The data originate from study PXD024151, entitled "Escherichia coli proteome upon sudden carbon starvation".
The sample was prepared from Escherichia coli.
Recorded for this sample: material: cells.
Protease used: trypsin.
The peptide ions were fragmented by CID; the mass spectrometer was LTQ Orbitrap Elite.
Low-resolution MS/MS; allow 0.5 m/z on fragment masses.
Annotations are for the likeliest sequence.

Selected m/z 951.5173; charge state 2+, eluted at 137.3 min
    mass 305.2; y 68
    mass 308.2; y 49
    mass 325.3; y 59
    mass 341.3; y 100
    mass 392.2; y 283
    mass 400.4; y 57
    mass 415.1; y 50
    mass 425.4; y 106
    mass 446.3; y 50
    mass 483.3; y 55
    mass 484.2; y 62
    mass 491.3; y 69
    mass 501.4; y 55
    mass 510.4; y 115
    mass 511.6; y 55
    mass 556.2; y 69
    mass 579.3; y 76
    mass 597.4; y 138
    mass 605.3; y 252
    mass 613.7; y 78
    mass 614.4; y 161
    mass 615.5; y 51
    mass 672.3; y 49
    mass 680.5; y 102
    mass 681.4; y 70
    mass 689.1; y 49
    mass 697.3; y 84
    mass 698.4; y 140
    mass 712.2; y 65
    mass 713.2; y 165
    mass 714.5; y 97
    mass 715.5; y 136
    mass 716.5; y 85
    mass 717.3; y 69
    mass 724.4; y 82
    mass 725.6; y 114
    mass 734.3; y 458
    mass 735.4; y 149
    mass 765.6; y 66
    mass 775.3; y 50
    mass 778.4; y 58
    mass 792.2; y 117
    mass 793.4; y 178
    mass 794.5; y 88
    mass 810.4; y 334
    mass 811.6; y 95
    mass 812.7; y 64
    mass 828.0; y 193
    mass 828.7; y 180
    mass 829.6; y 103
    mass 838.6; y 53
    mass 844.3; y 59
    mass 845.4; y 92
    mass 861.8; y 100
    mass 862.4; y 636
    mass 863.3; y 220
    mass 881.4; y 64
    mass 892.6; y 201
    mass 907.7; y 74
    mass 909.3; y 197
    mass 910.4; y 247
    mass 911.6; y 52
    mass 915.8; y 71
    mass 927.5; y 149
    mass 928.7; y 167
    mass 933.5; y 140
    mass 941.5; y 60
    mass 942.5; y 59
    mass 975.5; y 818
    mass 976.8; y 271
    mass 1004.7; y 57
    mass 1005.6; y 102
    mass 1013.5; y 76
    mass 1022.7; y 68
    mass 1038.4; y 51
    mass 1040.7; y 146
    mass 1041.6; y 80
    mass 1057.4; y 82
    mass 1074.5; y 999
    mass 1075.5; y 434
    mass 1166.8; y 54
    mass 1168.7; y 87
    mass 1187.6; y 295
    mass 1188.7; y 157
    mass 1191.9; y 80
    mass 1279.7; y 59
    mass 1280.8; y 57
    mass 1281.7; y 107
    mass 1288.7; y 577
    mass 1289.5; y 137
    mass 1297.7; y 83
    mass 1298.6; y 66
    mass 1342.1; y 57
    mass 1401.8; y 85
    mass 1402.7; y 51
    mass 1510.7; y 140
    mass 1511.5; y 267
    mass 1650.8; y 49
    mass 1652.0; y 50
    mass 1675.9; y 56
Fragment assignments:
305.2 y3+
392.2 y4+
491.3 y5+
605.3 y6+
734.3 y7+
862.4 y8+
975.5 y9+
1074.5 y10+
1187.6 y11+
1288.7 y12+
1401.8 y13+
614.4 b6+
715.5 b7+
927.5 b9+
1040.7 b10+
1168.7 b11+
1297.7 b12+
1510.7 b14+
844.3 y8-H2O+
845.4 y8-NH3+
483.3 b5-H2O+
484.2 b5-NH3+
597.4 b6-NH3+
697.3 b7-H2O+
698.4 b7-NH3+
810.4 b8-H2O+
910.4 b9-NH3+
1279.7 b12-H2O+
1650.8 b16-H2O+
615.5 b6+ isotope
735.4 y7+ isotope
811.6 b8-H2O+ isotope
863.3 y8+ isotope
1041.6 b10+ isotope
1075.5 y10+ isotope
1188.7 y11+ isotope
1280.8 b12-H2O+ isotope
1289.5 y12+ isotope
1298.6 b12+ isotope
1402.7 y13+ isotope
Top hit: NIGDTLTIVLQENVSASK, probability 99%
Modified residues: none
Molecular formula: C81H140N22O30
Share of listed intensity explained: 60%
Protein: Flagellar L-ring protein (flgH, P0A6S1)
Position in protein: 73-90
Order taken from the database: N1-T5, A16-K18